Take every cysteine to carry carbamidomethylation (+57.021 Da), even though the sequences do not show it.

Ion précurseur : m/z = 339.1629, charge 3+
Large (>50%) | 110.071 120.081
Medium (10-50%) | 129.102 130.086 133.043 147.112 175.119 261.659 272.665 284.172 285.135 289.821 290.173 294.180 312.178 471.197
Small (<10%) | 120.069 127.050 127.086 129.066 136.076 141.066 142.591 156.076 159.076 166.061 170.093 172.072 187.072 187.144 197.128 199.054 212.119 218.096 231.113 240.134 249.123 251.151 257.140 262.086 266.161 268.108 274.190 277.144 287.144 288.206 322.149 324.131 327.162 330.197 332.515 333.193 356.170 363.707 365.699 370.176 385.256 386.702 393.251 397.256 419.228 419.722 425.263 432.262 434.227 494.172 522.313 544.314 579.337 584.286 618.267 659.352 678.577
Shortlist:
- CEFGPLHR	99%
Modifications: only the fixed ones | Molecular formula: C44H66N14O12S | Calculated monoisotopic mass: 1014.4705 Da | Matched intensity: 43% | Backbone bonds with an ion: 6 of 7 | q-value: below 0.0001 | Neutral mass: 1014.467 Da
Assignments: y1 (175.12), y2 (312.18), y3 (425.26), y4 (522.31), y4^2 (261.66), y5 (579.34), y5^2 (290.17), y6^2 (363.71), b4 (494.17), y7-18^2 (419.23), y7-17^2 (419.72), a1 (133.04), a2 (262.09), int(LH) (251.15), immonium H (110.07), immonium F (120.08)
Likely interfering peptide: FHADFLHK, charge 3, m/z 338.84; its peaks: y1 (147.11), y2 (284.17), b2 (285.14), b3 (356.17), y3 (397.26), b4 (471.20), b5 (618.27), y5 (659.35)

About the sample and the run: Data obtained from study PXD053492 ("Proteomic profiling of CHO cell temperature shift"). The material is from Cricetulus griseus. Recorded for this sample: strain: CHO-K1 (monoclonal antibody producing); material: cells; medium: SFM-II; treatment: 37 °C (no shift). Digestion was done with trypsin. The measurements used Orbitrap Eclipse as the mass spectrometer and HCD for fragmentation.